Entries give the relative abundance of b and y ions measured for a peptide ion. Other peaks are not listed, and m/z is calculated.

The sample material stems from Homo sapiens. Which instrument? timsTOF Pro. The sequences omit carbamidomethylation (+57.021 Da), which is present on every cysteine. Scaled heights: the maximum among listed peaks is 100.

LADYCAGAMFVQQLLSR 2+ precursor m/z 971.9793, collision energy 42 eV
300.155 / 93 = b3
375.235 / 90 = y3
488.319 / 60 = y4
744.436 / 100 = y6
843.505 / 84 = y7
990.573 / 69 = y8
1121.614 / 46 = y9
1320.709 / 51 = y12

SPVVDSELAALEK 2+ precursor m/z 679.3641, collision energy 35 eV
284.160 / 74 = b3
383.229 / 83 = b4
389.239 / 37 = y3
460.277 / 100 = y4
498.256 / 35 = b5
531.314 / 36 = y5
644.398 / 66 = y6
714.330 / 30 = b7
773.440 / 29 = y7
860.472 / 24 = y8
898.452 / 26 = b9
969.489 / 55 = b10
975.499 / 49 = y9
1074.568 / 6 = y10
1173.636 / 44 = y11

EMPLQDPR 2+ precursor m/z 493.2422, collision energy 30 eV
272.172 / 100 = y2
358.143 / 52 = b3
515.257 / 41 = y4
628.341 / 27 = y5
725.394 / 65 = y6
856.435 / 20 = y7

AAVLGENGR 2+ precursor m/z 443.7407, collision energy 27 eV
346.183 / 83 = y3
355.234 / 81 = b4
475.226 / 46 = y4
532.247 / 85 = y5
645.331 / 100 = y6
744.400 / 29 = y7
815.437 / 23 = y8

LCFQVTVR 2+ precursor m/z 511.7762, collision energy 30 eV
274.122 / 99 = b2
474.303 / 100 = y4
602.362 / 12 = y5
749.430 / 94 = y6
909.461 / 46 = y7

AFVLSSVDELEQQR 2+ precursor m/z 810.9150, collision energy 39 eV
219.113 / 88 = b2
318.181 / 45 = b3
431.236 / 53 = y3
431.265 / 76 = b4
518.297 / 72 = b5
560.279 / 51 = y4
605.329 / 41 = b6
673.363 / 75 = y5
704.398 / 86 = b7
802.405 / 91 = y6
917.432 / 100 = y7
1016.501 / 71 = y8
1103.533 / 43 = y9
1190.565 / 43 = y10
1190.594 / 37 = b11
1303.649 / 49 = y11
1402.717 / 49 = y12
1446.711 / 37 = b13
1549.786 / 13 = y13

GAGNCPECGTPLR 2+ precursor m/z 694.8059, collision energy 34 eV
385.256 / 42 = y3
460.161 / 81 = b5
543.325 / 28 = y5
686.256 / 21 = b7
703.356 / 50 = y6
832.398 / 45 = y7
929.451 / 100 = y8
1089.482 / 69 = y9
1101.409 / 9 = b11

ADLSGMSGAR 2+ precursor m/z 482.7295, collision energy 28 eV
300.155 / 80 = b3
390.210 / 45 = y4
521.250 / 54 = y5
578.271 / 60 = y6
665.304 / 100 = y7
778.388 / 76 = y8
893.415 / 43 = y9

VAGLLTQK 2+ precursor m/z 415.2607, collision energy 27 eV
275.171 / 38 = y2
376.219 / 31 = y3
489.303 / 100 = y4
555.350 / 34 = b6
602.387 / 25 = y5
659.409 / 55 = y6
730.446 / 62 = y7

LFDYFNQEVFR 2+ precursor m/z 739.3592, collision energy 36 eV
261.160 / 78 = b2
322.187 / 88 = y2
376.187 / 60 = b3
421.256 / 99 = y3
539.250 / 88 = b4
550.298 / 100 = y4
678.357 / 50 = y5
792.400 / 85 = y6
939.468 / 81 = y7
1102.532 / 84 = y8
1217.559 / 56 = y9